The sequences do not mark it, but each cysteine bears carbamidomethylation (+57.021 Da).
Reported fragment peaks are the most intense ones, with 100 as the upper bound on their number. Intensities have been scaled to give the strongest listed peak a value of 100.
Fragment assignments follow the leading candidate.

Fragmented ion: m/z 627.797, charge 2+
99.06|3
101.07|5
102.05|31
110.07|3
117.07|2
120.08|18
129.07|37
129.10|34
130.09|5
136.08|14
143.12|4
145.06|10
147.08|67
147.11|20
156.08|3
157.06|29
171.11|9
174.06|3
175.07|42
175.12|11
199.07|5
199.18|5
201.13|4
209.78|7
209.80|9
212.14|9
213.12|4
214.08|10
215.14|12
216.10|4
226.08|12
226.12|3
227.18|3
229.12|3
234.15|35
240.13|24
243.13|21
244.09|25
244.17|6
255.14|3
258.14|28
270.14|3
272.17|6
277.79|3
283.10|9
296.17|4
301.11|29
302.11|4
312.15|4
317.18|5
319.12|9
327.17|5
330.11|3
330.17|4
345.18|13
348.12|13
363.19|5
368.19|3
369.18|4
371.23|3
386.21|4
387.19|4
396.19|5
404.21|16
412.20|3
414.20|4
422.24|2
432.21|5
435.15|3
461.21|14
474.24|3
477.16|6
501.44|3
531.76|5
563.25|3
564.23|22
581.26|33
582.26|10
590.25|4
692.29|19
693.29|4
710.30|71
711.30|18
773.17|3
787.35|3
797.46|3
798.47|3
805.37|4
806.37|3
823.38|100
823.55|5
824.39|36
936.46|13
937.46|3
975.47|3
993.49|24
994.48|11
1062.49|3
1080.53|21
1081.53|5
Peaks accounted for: 175.07 y1 | 319.12 y3 | 432.21 y4 | 581.26 b4 | 710.30 b5 | 823.38 b6 | 936.46 b7 | 993.49 b8 | 1080.53 b9 | 157.06 y1-H2O | 244.09 y2-H2O | 301.11 y3-H2O | 213.12 b2-H3PO4 | 369.18 b3-H3PO4 | 563.25 b4-H2O | 564.23 b4-NH3 | 692.29 b5-H2O | 805.37 b6-H2O | 975.47 b8-H2O | 1062.49 b9-H2O | 102.05 a1 | 283.10 a2 | 582.26 b4+i | 711.30 b5+i | 937.46 b7+i | 994.48 b8+i | 1081.53 b9+i
Leading candidate: ET[+79.9663]RNELLGSR, probability 99%
Mods: phosphorylation on T2
Elemental formula: C47H84N17O21P
Calculated monoisotopic mass: 1253.5765 Da
Share of listed intensity explained: 45%
Observed mass: 1253.579 Da

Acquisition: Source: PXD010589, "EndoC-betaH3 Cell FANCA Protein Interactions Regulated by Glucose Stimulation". Sample from Homo sapiens. Conditions of this sample: strain: EndoC-betaH3; material: cell lysate immunoprecipitate; treatment: glucose 5 mM; extract: co-immunoprecipitation eluate, in-gel digest. MS2 resolution: low (0.5 m/z tolerance).